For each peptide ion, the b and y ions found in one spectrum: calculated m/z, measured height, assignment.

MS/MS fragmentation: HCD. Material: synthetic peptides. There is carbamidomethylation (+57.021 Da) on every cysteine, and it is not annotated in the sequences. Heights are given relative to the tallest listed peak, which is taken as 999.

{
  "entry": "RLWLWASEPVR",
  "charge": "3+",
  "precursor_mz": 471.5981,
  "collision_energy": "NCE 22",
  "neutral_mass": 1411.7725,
  "m_z": [175.119, 186.124, 270.192, 294.161, 329.680, 371.240, 378.221, 413.740, 422.719, 456.272, 457.256, 500.283, 569.356, 587.315, 658.352, 755.435, 826.472, 844.431, 913.504, 1042.547],
  "h": [50, 80, 20, 80, 80, 709, 350, 110, 90, 130, 50, 200, 999, 989, 709, 460, 240, 100, 40, 20],
  "annotation": ["y1", "y3^2", "b2", "y5^2", "y6^2", "y3", "b5^2", "b6^2", "y7^2", "b3", "b7^2", "y4", "b4", "y5", "y6", "b5", "b6", "y7", "b7", "b8"]
}

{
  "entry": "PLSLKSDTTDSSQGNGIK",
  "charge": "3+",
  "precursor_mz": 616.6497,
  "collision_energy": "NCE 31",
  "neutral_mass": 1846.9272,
  "m_z": [147.113, 159.113, 211.144, 260.197, 298.176, 308.674, 317.218, 352.190, 371.211, 395.706, 411.260, 421.735, 431.261, 472.258, 488.283, 529.772, 539.355, 573.288, 616.341, 616.804, 703.373, 719.344, 741.414, 775.886, 790.405, 794.876, 819.402, 842.462, 875.945, 905.432, 943.509, 1006.480, 1058.536, 1107.528, 1145.568, 1222.555, 1309.587],
  "h": [320, 100, 779, 100, 270, 20, 170, 60, 110, 20, 120, 80, 90, 70, 659, 330, 100, 120, 779, 729, 649, 509, 110, 120, 909, 30, 999, 110, 490, 789, 90, 290, 70, 160, 30, 90, 300],
  "annotation": ["y1", "y3^2", "b2", "y2", "b3", "y6^2", "y3", "y7^2", "b7^2", "y8^2", "b4", "b8^2", "y4", "b9^2", "y5", "b10^2", "b5", "b11^2", "y6", "b12^2", "y7", "y14^2", "b7", "y15^2", "y8", "b16^2", "y16^2", "b8", "y17^2", "y9", "b9", "y10", "b10", "y11", "b11", "y12", "y13"]
}

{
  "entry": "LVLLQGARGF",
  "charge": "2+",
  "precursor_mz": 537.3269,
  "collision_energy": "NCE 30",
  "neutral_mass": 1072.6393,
  "m_z": [166.086, 213.160, 318.167, 326.244, 379.209, 431.251, 439.328, 450.246, 507.267, 635.326, 748.410, 861.494, 960.562],
  "h": [220, 919, 70, 529, 50, 80, 50, 60, 549, 899, 629, 999, 60],
  "annotation": ["y1", "b2", "y6^2", "b3", "y3", "y8^2", "b4", "y4", "y5", "y6", "y7", "y8", "y9"]
}

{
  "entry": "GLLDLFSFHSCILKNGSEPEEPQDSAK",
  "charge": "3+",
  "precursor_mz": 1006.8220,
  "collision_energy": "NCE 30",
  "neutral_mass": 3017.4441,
  "m_z": [147.113, 171.113, 218.150, 284.197, 305.182, 399.224, 420.209, 500.733, 512.308, 548.267, 645.320, 659.376, 758.350, 774.363, 873.456, 903.405, 951.449, 994.965, 1000.458, 1010.004, 1030.536, 1063.495, 1117.568, 1129.501, 1137.029, 1180.545, 1187.573, 1254.079, 1273.554, 1277.598, 1310.621, 1368.135, 1387.597, 1390.682, 1503.766],
  "h": [125, 300, 50, 200, 275, 549, 150, 50, 150, 25, 849, 50, 200, 200, 100, 25, 50, 75, 999, 75, 100, 100, 50, 125, 50, 150, 100, 125, 225, 50, 75, 100, 175, 125, 125],
  "annotation": ["y1", "b2", "y2", "b3", "y3", "b4", "y4", "y9^2", "b5", "y5", "y6", "b6", "y14^2", "y7", "b15^2", "y8", "y17^2", "y18^2", "y9", "b18^2", "b9", "y19^2", "b10", "y10", "y20^2", "y21^2", "b21^2", "y22^2", "y12", "b11", "y23^2", "y24^2", "y13", "b12", "b13"]
}

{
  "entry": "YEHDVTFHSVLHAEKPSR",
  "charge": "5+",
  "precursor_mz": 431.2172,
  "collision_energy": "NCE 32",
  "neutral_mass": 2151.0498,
  "m_z": [175.119, 180.106, 215.590, 244.153, 262.151, 273.103, 275.484, 293.113, 308.674, 313.179, 344.193, 359.204, 375.212, 412.722, 420.898, 430.172, 469.264, 469.921, 487.299, 503.604, 515.225, 518.799, 536.627, 545.199, 558.741, 562.315, 574.969, 608.275, 616.341, 630.844, 644.267, 664.817, 687.378, 704.378, 745.315, 754.902, 824.437, 892.384, 937.521, 1123.622],
  "h": [160, 160, 20, 50, 190, 50, 40, 60, 20, 20, 240, 999, 30, 440, 400, 90, 230, 80, 390, 120, 50, 80, 30, 170, 70, 440, 70, 30, 300, 150, 50, 30, 390, 20, 40, 30, 110, 20, 40, 20],
  "annotation": ["y1", "y3^2", "b3^2", "y4^2", "y2", "b4^2", "y7^3", "b2", "y5^2", "y8^3", "y6^2", "y3", "y10^3", "y7^2", "y11^3", "b3", "y8^2", "y12^3", "y4", "y13^3", "b8^2", "y9^2", "y14^3", "b4", "b9^2", "y10^2", "y15^3", "b10^2", "y5", "y11^2", "b5", "b11^2", "y6", "y12^2", "b6", "y13^2", "y7", "b7", "y8", "y10"]
}

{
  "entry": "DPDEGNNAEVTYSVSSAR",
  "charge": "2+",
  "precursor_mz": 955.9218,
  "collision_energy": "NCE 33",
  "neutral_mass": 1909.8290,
  "m_z": [175.119, 213.087, 328.114, 333.188, 420.220, 457.157, 514.178, 519.289, 606.321, 628.221, 742.264, 769.384, 813.301, 870.432, 942.344, 969.500, 1098.543, 1169.580, 1283.623, 1397.666, 1454.687],
  "h": [140, 270, 370, 90, 280, 190, 90, 130, 350, 50, 80, 390, 80, 999, 50, 789, 679, 460, 300, 80, 290],
  "annotation": ["y1", "b2", "b3", "y3", "y4", "b4", "b5", "y5", "y6", "b6", "b7", "y7", "b8", "y8", "b9", "y9", "y10", "y11", "y12", "y13", "y14"]
}

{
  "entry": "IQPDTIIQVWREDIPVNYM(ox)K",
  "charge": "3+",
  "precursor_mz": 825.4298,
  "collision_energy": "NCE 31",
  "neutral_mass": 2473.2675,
  "m_z": [147.113, 242.150, 294.148, 384.191, 457.212, 571.254, 668.361, 733.858, 767.376, 783.393, 847.422, 880.460, 903.964, 960.506, 995.487, 1011.030, 1068.543, 1117.070, 1280.630],
  "h": [58, 929, 209, 46, 128, 174, 81, 81, 546, 58, 128, 116, 174, 81, 23, 163, 105, 999, 12],
  "annotation": ["y1", "b2", "y2", "y6^2", "y3", "y4", "b6", "y11^2", "y6", "y12^2", "y13^2", "y7", "y14^2", "y15^2", "y8", "y16^2", "y17^2", "y18^2", "y10"]
}

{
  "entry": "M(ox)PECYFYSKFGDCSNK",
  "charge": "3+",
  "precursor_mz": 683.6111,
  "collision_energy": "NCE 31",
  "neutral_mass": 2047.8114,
  "m_z": [147.113, 245.095, 261.156, 348.188, 374.138, 414.171, 478.219, 508.218, 521.735, 534.169, 603.266, 623.245, 676.801, 680.267, 758.332, 827.335, 838.348, 844.300, 902.869, 951.395, 955.430, 1042.462, 1205.526, 1352.594],
  "h": [500, 140, 180, 110, 110, 80, 130, 420, 170, 50, 250, 130, 310, 649, 100, 999, 150, 70, 140, 190, 250, 330, 140, 70],
  "annotation": ["y1", "b2", "y2", "y3", "b3", "y7^2", "y8^2", "y4", "y9^2", "b4", "y10^2", "y5", "y11^2", "y6", "y12^2", "y7", "y13^2", "b6", "y14^2", "y15^2", "y8", "y9", "y10", "y11"]
}

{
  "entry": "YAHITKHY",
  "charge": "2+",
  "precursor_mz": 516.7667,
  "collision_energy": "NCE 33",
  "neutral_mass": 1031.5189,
  "m_z": [182.081, 235.108, 319.140, 372.167, 399.716, 426.230, 435.235, 447.235, 485.251, 548.283, 586.298, 661.367, 714.393, 798.426, 869.463],
  "h": [100, 90, 669, 689, 999, 130, 619, 70, 160, 280, 90, 380, 90, 180, 90],
  "annotation": ["y1", "b2", "y2", "b3", "y6^2", "b7^2", "y7^2", "y3", "b4", "y4", "b5", "y5", "b6", "y6", "y7"]
}

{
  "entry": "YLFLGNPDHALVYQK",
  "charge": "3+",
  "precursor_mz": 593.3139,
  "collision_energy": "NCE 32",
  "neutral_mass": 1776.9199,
  "m_z": [147.113, 275.171, 277.155, 424.223, 429.745, 438.235, 487.259, 535.785, 537.307, 592.807, 621.319, 650.387, 677.859, 721.424, 751.394, 752.385, 807.936, 858.483, 973.510, 1070.563, 1184.606, 1241.631, 1354.711],
  "h": [240, 200, 999, 230, 160, 450, 40, 829, 210, 210, 849, 190, 759, 220, 909, 70, 130, 280, 100, 709, 40, 260, 10],
  "annotation": ["y1", "y2", "b2", "b3", "y7^2", "y3", "y8^2", "y9^2", "b4", "y10^2", "b11^2", "y5", "y12^2", "y6", "y13^2", "b13^2", "y14^2", "y7", "y8", "y9", "y10", "b11", "y12"]
}

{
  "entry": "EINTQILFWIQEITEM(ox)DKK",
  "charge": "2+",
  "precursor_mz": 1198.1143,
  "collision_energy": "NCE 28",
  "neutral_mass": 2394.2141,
  "m_z": [275.208, 458.225, 537.270, 586.283, 699.367, 767.360, 812.451, 880.444, 959.520, 1009.487, 1020.030, 1077.051, 1137.546, 1145.599, 1250.630, 1436.709, 1583.777, 1696.861],
  "h": [428, 285, 285, 856, 999, 571, 428, 143, 428, 285, 285, 571, 714, 285, 714, 999, 428, 428],
  "annotation": ["y2", "b4", "y4", "b5", "b6", "y6", "b7", "y7", "b8", "y8", "y16^2", "y17^2", "y9", "b9", "y10", "y11", "y12", "y13"]
}